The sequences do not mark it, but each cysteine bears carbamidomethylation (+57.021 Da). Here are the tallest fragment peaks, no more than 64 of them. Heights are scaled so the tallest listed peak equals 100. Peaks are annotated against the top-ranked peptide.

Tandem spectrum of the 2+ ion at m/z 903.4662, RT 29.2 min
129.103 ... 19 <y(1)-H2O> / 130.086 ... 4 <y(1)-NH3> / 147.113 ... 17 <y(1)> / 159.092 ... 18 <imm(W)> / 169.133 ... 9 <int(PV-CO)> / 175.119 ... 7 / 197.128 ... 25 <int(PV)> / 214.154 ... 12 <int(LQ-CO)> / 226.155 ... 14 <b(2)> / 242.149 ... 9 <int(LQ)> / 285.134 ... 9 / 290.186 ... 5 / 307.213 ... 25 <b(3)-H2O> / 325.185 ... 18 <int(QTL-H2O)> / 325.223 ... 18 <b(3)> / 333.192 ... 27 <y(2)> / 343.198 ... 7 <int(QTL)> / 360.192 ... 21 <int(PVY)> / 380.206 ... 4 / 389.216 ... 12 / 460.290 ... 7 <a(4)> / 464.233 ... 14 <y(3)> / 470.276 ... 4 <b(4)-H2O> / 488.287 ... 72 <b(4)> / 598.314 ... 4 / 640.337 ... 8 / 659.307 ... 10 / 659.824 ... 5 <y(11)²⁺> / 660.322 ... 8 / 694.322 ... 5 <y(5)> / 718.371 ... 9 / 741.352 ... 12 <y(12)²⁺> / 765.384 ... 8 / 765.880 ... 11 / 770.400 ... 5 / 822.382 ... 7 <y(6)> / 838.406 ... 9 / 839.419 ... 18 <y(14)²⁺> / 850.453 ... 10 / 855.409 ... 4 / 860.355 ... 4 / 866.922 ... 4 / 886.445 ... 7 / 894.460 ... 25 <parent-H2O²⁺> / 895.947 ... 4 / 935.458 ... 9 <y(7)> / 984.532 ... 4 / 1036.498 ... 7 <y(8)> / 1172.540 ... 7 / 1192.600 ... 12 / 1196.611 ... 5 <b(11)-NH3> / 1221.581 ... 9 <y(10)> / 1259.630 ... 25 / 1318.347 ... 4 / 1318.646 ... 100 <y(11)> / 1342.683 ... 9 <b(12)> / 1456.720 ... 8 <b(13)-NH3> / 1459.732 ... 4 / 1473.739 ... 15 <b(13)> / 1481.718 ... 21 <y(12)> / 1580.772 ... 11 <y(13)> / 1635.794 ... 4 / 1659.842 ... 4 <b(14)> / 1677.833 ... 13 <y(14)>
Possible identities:
#1 KPVYPGQTLQTEMWK, probability 99%
Modified residues: none | Molecular formula: C83H128N20O23S | Theoretical neutral mass: 1804.9182 Da | Mass error: -0.2 ppm | Intensity explained: 75% | Bonds covered: 12 of 14 | Precursor neutral mass: 1804.918 Da | Order not fixed by the main ion series: G6-Q7, T11-E12

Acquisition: Sample origin: Homo sapiens. Experimental condition: run type: fraction series; strain: Hep3B; material: cells; health: hepatocellular carcinoma; method: Q Exactive, data-dependent LC-MS/MS; fraction: fraction 8. Tandem mass spectra were obtained by HCD.